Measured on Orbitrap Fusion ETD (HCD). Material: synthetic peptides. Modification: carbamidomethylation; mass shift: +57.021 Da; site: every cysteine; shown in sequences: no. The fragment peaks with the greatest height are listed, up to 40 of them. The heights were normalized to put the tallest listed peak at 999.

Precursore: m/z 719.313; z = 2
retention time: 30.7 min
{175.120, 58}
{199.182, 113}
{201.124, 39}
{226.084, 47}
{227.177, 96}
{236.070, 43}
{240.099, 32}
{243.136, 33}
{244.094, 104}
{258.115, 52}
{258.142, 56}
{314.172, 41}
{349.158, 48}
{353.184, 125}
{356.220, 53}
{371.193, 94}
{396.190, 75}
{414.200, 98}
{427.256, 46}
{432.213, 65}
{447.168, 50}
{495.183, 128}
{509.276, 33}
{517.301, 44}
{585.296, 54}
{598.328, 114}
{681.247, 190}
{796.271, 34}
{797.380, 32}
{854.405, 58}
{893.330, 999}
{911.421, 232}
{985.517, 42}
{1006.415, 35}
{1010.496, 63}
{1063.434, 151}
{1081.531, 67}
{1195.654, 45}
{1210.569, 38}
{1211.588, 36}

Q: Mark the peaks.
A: 893.33 (y7) | 681.25 (y5) | 1063.43 (y9) | 495.18 (y3) | 244.09 (b3-H2O) | 414.20 (b5-H2O) | 432.21 (b5) | 175.12 (y1) | 258.14 (internal SLG) | 447.17 (y7^2) | 201.12 (internal SL) | 1006.42 (y8) | 796.27 (y6)

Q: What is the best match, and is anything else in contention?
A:
1) SSSLGIPDADCCR (confidence 99%)

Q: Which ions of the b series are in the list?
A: b5.

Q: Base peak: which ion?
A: Peak at m/z 893.330, assigned y7: the last 7 residues (PDADCCR), charge 1+.

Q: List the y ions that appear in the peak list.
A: y1, y3, y5, y6, y7, y8 and y9.

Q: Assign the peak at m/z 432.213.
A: The annotation at m/z 432.213 is b5, which stands for the first 5 residues (SSSLG), charge 1+.